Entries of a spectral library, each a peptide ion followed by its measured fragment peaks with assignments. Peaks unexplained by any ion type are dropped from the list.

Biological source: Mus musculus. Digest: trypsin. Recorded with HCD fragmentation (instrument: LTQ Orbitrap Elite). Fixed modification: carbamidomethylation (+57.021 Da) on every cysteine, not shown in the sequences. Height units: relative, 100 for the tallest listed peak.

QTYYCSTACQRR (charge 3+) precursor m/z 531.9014
133.04 4 immonium C(cam)
136.08 72 immonium Y
175.12 11 y1
202.12 4 a2
212.10 10 b2-H2O
213.09 3 b2-NH3
230.11 5 b2
345.68 4 y5++
376.15 2 b3-NH3
396.20 4 y6++
401.18 3 y9+++
439.72 37 y7++
510.73 3 y8-H2O++
511.22 9 y8-NH3++
519.73 98 y8++
525.90 100 prec-H2O+++
592.75 4 y9-NH3++
601.26 94 y9++
673.32 6 y5-NH3
682.79 75 y10++
724.32 4 y11-H2O++
733.32 20 y11++
774.37 5 y6-NH3
861.40 5 y7-NH3
1021.44 4 y8-NH3
Chance of being right: 0.99